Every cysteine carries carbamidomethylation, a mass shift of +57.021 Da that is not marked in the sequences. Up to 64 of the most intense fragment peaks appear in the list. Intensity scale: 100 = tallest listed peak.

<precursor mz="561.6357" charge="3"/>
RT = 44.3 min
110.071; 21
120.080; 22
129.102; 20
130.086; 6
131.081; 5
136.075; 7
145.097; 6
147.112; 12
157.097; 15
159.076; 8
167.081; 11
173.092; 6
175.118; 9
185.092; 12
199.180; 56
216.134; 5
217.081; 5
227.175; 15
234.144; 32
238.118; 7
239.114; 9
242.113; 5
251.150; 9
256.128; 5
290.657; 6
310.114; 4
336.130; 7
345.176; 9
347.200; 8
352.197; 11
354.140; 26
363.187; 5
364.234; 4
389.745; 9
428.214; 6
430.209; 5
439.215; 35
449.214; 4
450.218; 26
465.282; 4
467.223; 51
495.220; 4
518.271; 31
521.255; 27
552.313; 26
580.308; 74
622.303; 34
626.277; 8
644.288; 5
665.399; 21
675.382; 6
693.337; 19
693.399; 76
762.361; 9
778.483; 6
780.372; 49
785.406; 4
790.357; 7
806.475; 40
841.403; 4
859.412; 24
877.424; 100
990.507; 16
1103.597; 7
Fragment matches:
y1+: 147.11
y2+: 234.14
y3+: 363.19
y4+: 450.22
y5+: 521.26
y6+: 622.30
y7+: 693.34
y8+: 780.37
y9+: 877.42
y9++: 439.22
y10+: 990.51
y11+: 1103.60
y15++: 785.41
b2+: 227.18
b5+: 580.31
b5++: 290.66
b6++: 347.20
b7+: 806.48
y1-H2O+: 129.10
y1-NH3+: 130.09
y2-H2O+: 216.13
y3-H2O+: 345.18
y3-H2O++: 173.09
y8-H2O+: 762.36
y9-H2O+: 859.41
y9-H2O++: 430.21
b6-H2O+: 675.38
a2+: 199.18
a5+: 552.31
a7+: 778.48
int SA-CO: 131.08
int PS-CO: 157.10
int SA: 159.08
int PS-H2O: 167.08
int PS: 185.09
int DT: 217.08
int PSA-H2O: 238.12
int TH: 239.11
int HL: 251.15
int PSA: 256.13
int DTH-H2O: 336.13
int THL: 352.20
int DTH: 354.14
int HLI: 364.23
int PSATA: 428.21
int THLI: 465.28
int LDTH: 467.22
immonium H: 110.07
Interpretation: LLDTHLIPSATASESK, probability 99%
Modifications: none | Elemental formula: C73H123N19O26 | Calculated monoisotopic mass: 1681.8887 Da | Matched intensity: 80% | Bond coverage: 13 of 15 | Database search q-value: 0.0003 | Residues the ladder does not order: D3-H5

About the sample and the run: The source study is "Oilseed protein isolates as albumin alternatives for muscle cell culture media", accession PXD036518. Sample conditions: organism: Brassica napus; material: rapeseed protein isolate; extract: alkaline extraction, acid precipitation, soluble at pH 7.2, ultrafiltration 3 kDa. The protease here was trypsin. These are HCD spectra acquired on Orbitrap Exploris 480.